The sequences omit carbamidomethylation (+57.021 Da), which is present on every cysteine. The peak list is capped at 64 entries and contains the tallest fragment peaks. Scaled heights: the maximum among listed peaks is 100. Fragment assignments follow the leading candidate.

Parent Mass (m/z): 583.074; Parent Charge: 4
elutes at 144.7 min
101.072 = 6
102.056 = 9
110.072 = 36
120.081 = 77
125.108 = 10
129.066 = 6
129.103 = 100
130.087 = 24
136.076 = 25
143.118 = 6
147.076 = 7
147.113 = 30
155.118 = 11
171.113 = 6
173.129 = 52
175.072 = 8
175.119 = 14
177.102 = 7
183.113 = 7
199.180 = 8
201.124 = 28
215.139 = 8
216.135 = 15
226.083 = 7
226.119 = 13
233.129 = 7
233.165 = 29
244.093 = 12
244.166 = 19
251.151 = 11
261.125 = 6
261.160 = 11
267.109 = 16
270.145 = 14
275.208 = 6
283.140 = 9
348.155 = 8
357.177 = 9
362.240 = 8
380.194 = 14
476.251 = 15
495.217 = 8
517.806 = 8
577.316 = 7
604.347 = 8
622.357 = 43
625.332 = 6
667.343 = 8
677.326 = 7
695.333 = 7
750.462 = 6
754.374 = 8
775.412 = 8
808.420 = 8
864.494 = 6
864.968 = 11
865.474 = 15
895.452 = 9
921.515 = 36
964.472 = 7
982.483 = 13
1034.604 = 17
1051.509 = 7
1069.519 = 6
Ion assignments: 102.056 imm E | 110.072 imm H | 129.103 y1-H2O | 130.087 y1-NH3 | 136.076 imm Y | 147.113 y1 | 173.129 a2 | 183.113 b2-H2O | 201.124 b2 | 270.145 b3-H2O | 275.208 y2 | 348.155 int. PYS | 357.177 b4-H2O | 362.240 y3 | 380.194 int. IHE | 476.251 int. KPYS | 495.217 int. HEID | 517.806 y9++ | 604.347 y5-H2O | 622.357 y5 | 864.494 y7 | 864.968 y15++ | 865.474 y15++ iso1 | 921.515 y8 | 1034.604 y9
Call: LSSSIIHEIDSILGNKPYSKK (98%)
Theoretical neutral mass: 2328.2689 Da
Bond coverage: 9 of 20

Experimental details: The sample was obtained from Homo sapiens. Digestion was done with trypsin. Fragmented by HCD.